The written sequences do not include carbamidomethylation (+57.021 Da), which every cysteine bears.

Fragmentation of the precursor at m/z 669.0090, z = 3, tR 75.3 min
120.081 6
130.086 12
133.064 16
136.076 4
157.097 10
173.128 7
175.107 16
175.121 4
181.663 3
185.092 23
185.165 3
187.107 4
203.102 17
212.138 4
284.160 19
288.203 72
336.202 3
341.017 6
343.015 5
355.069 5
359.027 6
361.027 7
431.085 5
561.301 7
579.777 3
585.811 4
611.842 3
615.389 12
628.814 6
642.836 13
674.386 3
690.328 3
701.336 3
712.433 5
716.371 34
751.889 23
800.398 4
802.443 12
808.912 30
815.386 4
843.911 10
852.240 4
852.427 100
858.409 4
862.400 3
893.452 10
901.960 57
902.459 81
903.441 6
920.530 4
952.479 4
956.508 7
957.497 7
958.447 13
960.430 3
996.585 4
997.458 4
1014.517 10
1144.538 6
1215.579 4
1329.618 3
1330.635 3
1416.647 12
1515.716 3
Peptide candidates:
1. TTVSNAFNRPDQLSADLR - confident
Modifications: none
Chemical formula: C84H137N27O30
Monoisotopic mass: 2004.0025 Da
Precursor error: +1.3 ppm
Intensity explained: 71%
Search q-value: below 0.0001
From protein: HTH-type transcriptional regulator Rv3575c (Rv3575c, P96857)
Position in protein: 23-40
Protein's organism: Mycobacterium tuberculosis
Stretches of unproven order: P10-D11, S14-D16
Labelled peaks: 175.121 [y1]; 288.203 [y2]; 561.301 [y5]; 674.386 [y6]; 802.443 [y7]; 1014.517 [y9]; 585.811 [y10(2+)]; 642.836 [y11(2+)]; 716.371 [y12(2+)]; 751.889 [y13(2+)]; 808.912 [y14(2+)]; 852.427 [y15(2+)]; 901.960 [y16(2+)]; 952.479 [y17(2+)]; 203.102 [b2]; 800.398 [y14-NH3(2+)]; 843.911 [y15-NH3(2+)]; 893.452 [y16-NH3(2+)]; 185.092 [b2-H2O]; 284.160 [b3-H2O]; 175.107 [a2]; 187.107 [VS internal]; 120.081 [imm F]; 902.459 [y16(2+) iso1]

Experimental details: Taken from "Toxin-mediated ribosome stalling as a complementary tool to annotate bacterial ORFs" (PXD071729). This one is from Mycobacterium tuberculosis H37Rv. The peptides come from proteins digested with trypsin. The spectra were recorded on Orbitrap Eclipse.